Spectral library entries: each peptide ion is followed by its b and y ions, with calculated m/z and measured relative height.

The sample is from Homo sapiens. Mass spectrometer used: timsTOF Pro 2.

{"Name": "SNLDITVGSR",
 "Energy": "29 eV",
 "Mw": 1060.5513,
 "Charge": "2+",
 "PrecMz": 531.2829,
 "peaks": [
  {"x": 319.172, "height": 87.0, "annotation": "y3"},
  {"x": 418.241, "height": 100.0, "annotation": "y4"},
  {"x": 519.289, "height": 44.2, "annotation": "y5"},
  {"x": 543.277, "height": 24.6, "annotation": "b5"},
  {"x": 632.373, "height": 91.3, "annotation": "y6"},
  {"x": 747.400, "height": 54.3, "annotation": "y7"},
  {"x": 860.484, "height": 42.0, "annotation": "y8"},
  {"x": 887.447, "height": 49.3, "annotation": "b9"}
]}

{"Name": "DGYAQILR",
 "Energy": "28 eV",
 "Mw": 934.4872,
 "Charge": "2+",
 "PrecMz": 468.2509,
 "peaks": [
  {"x": 288.203, "height": 98.9, "annotation": "y2"},
  {"x": 401.287, "height": 41.1, "annotation": "y3"},
  {"x": 529.346, "height": 100.0, "annotation": "y4"},
  {"x": 600.383, "height": 82.1, "annotation": "y5"},
  {"x": 763.446, "height": 26.3, "annotation": "y6"},
  {"x": 820.468, "height": 75.8, "annotation": "y7"}
]}

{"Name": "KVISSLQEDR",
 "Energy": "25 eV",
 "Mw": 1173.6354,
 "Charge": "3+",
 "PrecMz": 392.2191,
 "peaks": [
  {"x": 228.171, "height": 18.8, "annotation": "b2"},
  {"x": 290.146, "height": 33.2, "annotation": "y2"},
  {"x": 341.255, "height": 10.5, "annotation": "b3"},
  {"x": 419.188, "height": 54.2, "annotation": "y3"},
  {"x": 428.287, "height": 28.7, "annotation": "b4"},
  {"x": 474.243, "height": 17.6, "annotation": "y8 2+"},
  {"x": 515.319, "height": 44.0, "annotation": "b5"},
  {"x": 547.247, "height": 100.0, "annotation": "y4"},
  {"x": 628.403, "height": 17.3, "annotation": "b6"},
  {"x": 660.331, "height": 46.0, "annotation": "y5"},
  {"x": 747.363, "height": 18.5, "annotation": "y6"},
  {"x": 756.461, "height": 11.1, "annotation": "b7"},
  {"x": 834.395, "height": 9.4, "annotation": "y7"}
]}

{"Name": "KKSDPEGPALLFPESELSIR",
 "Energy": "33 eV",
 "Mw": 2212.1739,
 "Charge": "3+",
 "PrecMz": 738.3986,
 "peaks": [
  {"x": 375.235, "height": 24.4, "annotation": "y3"},
  {"x": 455.735, "height": 19.5, "annotation": "b9 2+"},
  {"x": 459.256, "height": 22.2, "annotation": "b4"},
  {"x": 465.748, "height": 100.0, "annotation": "y8 2+"},
  {"x": 539.282, "height": 41.1, "annotation": "y9 2+"},
  {"x": 568.819, "height": 17.0, "annotation": "b11 2+"},
  {"x": 617.362, "height": 10.4, "annotation": "y5"},
  {"x": 642.353, "height": 15.3, "annotation": "b12 2+"},
  {"x": 685.352, "height": 13.7, "annotation": "b6"},
  {"x": 704.394, "height": 16.2, "annotation": "y6"},
  {"x": 833.436, "height": 4.1, "annotation": "y7"},
  {"x": 839.426, "height": 8.5, "annotation": "b8"},
  {"x": 910.463, "height": 23.3, "annotation": "b9"},
  {"x": 930.489, "height": 23.0, "annotation": "y8"},
  {"x": 1023.547, "height": 2.7, "annotation": "b10"},
  {"x": 1077.557, "height": 5.2, "annotation": "y9"},
  {"x": 1136.631, "height": 16.4, "annotation": "b11"},
  {"x": 1283.699, "height": 8.2, "annotation": "b12"}
]}

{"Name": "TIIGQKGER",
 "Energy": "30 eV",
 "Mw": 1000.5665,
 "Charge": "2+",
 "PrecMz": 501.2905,
 "peaks": [
  {"x": 215.139, "height": 55.2, "annotation": "b2"},
  {"x": 361.183, "height": 75.0, "annotation": "y3"},
  {"x": 489.278, "height": 61.5, "annotation": "y4"},
  {"x": 617.337, "height": 33.9, "annotation": "y5"},
  {"x": 674.358, "height": 100.0, "annotation": "y6"},
  {"x": 787.442, "height": 71.3, "annotation": "y7"}
]}

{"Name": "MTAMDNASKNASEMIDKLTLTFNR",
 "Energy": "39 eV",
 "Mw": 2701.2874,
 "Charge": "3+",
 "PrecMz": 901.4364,
 "peaks": [
  {"x": 304.133, "height": 49.6, "annotation": "b3"},
  {"x": 436.230, "height": 52.0, "annotation": "y3"},
  {"x": 496.798, "height": 51.2, "annotation": "y8 2+"},
  {"x": 537.278, "height": 37.6, "annotation": "y4"},
  {"x": 550.200, "height": 63.2, "annotation": "b5"},
  {"x": 650.362, "height": 51.2, "annotation": "y5"},
  {"x": 664.243, "height": 29.6, "annotation": "b6"},
  {"x": 676.374, "height": 54.4, "annotation": "y11 2+"},
  {"x": 735.280, "height": 46.4, "annotation": "b7"},
  {"x": 740.895, "height": 29.6, "annotation": "y12 2+"},
  {"x": 751.410, "height": 78.4, "annotation": "y6"},
  {"x": 822.312, "height": 36.8, "annotation": "b8"},
  {"x": 864.494, "height": 33.6, "annotation": "y7"},
  {"x": 876.951, "height": 100.0, "annotation": "y15 2+"},
  {"x": 919.908, "height": 44.0, "annotation": "b17 2+"},
  {"x": 976.450, "height": 44.8, "annotation": "b18 2+"},
  {"x": 984.515, "height": 24.8, "annotation": "y17 2+"},
  {"x": 992.589, "height": 30.4, "annotation": "y8"},
  {"x": 1107.616, "height": 16.8, "annotation": "y9"},
  {"x": 1134.568, "height": 56.0, "annotation": "y20 2+"},
  {"x": 1135.487, "height": 8.8, "annotation": "b11"},
  {"x": 1200.088, "height": 36.8, "annotation": "y21 2+"},
  {"x": 1222.519, "height": 30.4, "annotation": "b12"},
  {"x": 1235.607, "height": 68.8, "annotation": "y22 2+"},
  {"x": 1351.562, "height": 33.6, "annotation": "b13"}
]}

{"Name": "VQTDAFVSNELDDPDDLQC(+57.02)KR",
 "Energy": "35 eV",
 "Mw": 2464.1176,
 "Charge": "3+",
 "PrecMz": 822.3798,
 "peaks": [
  {"x": 410.211, "height": 47.6, "annotation": "y6 2+"},
  {"x": 444.209, "height": 34.1, "annotation": "b4"},
  {"x": 463.245, "height": 27.5, "annotation": "y3"},
  {"x": 515.246, "height": 18.3, "annotation": "b5"},
  {"x": 516.251, "height": 26.2, "annotation": "y8 2+"},
  {"x": 573.764, "height": 62.0, "annotation": "y9 2+"},
  {"x": 591.303, "height": 43.7, "annotation": "y4"},
  {"x": 662.314, "height": 45.0, "annotation": "b6"},
  {"x": 687.820, "height": 46.3, "annotation": "y11 2+"},
  {"x": 704.387, "height": 20.1, "annotation": "y5"},
  {"x": 761.383, "height": 20.1, "annotation": "b7"},
  {"x": 809.362, "height": 27.5, "annotation": "y13 2+"},
  {"x": 819.414, "height": 30.6, "annotation": "y6"},
  {"x": 848.415, "height": 9.2, "annotation": "b8"},
  {"x": 852.878, "height": 36.7, "annotation": "y14 2+"},
  {"x": 902.413, "height": 30.1, "annotation": "y15 2+"},
  {"x": 934.441, "height": 10.5, "annotation": "y7"},
  {"x": 975.947, "height": 51.1, "annotation": "y16 2+"},
  {"x": 1011.465, "height": 25.8, "annotation": "y17 2+"},
  {"x": 1031.494, "height": 53.3, "annotation": "y8"},
  {"x": 1068.979, "height": 32.7, "annotation": "y18 2+"},
  {"x": 1119.503, "height": 100.0, "annotation": "y19 2+"},
  {"x": 1146.521, "height": 10.0, "annotation": "y9"},
  {"x": 1183.532, "height": 19.7, "annotation": "y20 2+"},
  {"x": 1261.548, "height": 13.1, "annotation": "y10"}
]}

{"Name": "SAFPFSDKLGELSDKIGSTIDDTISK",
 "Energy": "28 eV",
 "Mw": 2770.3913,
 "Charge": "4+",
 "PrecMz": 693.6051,
 "peaks": [
  {"x": 306.145, "height": 74.7, "annotation": "b3"},
  {"x": 448.277, "height": 60.7, "annotation": "y4"},
  {"x": 563.304, "height": 100.0, "annotation": "y5"},
  {"x": 678.330, "height": 38.0, "annotation": "y6"},
  {"x": 740.380, "height": 63.3, "annotation": "y14 2+"},
  {"x": 791.415, "height": 25.3, "annotation": "y7"},
  {"x": 889.955, "height": 96.2, "annotation": "y17 2+"},
  {"x": 1111.573, "height": 50.6, "annotation": "y21 2+"}
]}

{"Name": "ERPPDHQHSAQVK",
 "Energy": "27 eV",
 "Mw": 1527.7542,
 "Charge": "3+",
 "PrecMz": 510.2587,
 "peaks": [
  {"x": 286.151, "height": 12.6, "annotation": "b2"},
  {"x": 335.188, "height": 6.6, "annotation": "y6 2+"},
  {"x": 366.675, "height": 17.2, "annotation": "b6 2+"},
  {"x": 374.240, "height": 11.6, "annotation": "y3"},
  {"x": 383.204, "height": 7.8, "annotation": "b3"},
  {"x": 399.217, "height": 22.5, "annotation": "y7 2+"},
  {"x": 430.704, "height": 13.6, "annotation": "b7 2+"},
  {"x": 445.277, "height": 27.0, "annotation": "y4"},
  {"x": 467.746, "height": 12.9, "annotation": "y8 2+"},
  {"x": 499.234, "height": 33.6, "annotation": "b8 2+"},
  {"x": 532.309, "height": 35.1, "annotation": "y5"},
  {"x": 542.750, "height": 32.3, "annotation": "b9 2+"},
  {"x": 573.786, "height": 18.2, "annotation": "y10 2+"},
  {"x": 578.268, "height": 26.0, "annotation": "b10 2+"},
  {"x": 595.283, "height": 100.0, "annotation": "b5"},
  {"x": 622.313, "height": 35.9, "annotation": "y11 2+"},
  {"x": 642.297, "height": 26.8, "annotation": "b11 2+"},
  {"x": 669.368, "height": 30.6, "annotation": "y6"},
  {"x": 691.832, "height": 36.4, "annotation": "b12 2+"},
  {"x": 700.363, "height": 19.7, "annotation": "y12 2+"},
  {"x": 732.342, "height": 23.0, "annotation": "b6"},
  {"x": 797.426, "height": 8.1, "annotation": "y7"},
  {"x": 860.401, "height": 13.6, "annotation": "b7"},
  {"x": 997.460, "height": 8.1, "annotation": "b8"}
]}

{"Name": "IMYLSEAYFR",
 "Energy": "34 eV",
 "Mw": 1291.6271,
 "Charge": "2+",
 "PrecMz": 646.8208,
 "peaks": [
  {"x": 245.132, "height": 37.8, "annotation": "b2"},
  {"x": 322.187, "height": 14.9, "annotation": "y2"},
  {"x": 408.195, "height": 21.9, "annotation": "b3"},
  {"x": 485.251, "height": 33.3, "annotation": "y3"},
  {"x": 521.279, "height": 54.7, "annotation": "b4"},
  {"x": 556.288, "height": 39.8, "annotation": "y4"},
  {"x": 608.311, "height": 15.9, "annotation": "b5"},
  {"x": 685.330, "height": 40.8, "annotation": "y5"},
  {"x": 772.362, "height": 82.6, "annotation": "y6"},
  {"x": 885.446, "height": 98.5, "annotation": "y7"},
  {"x": 1048.510, "height": 100.0, "annotation": "y8"},
  {"x": 1179.550, "height": 48.3, "annotation": "y9"}
]}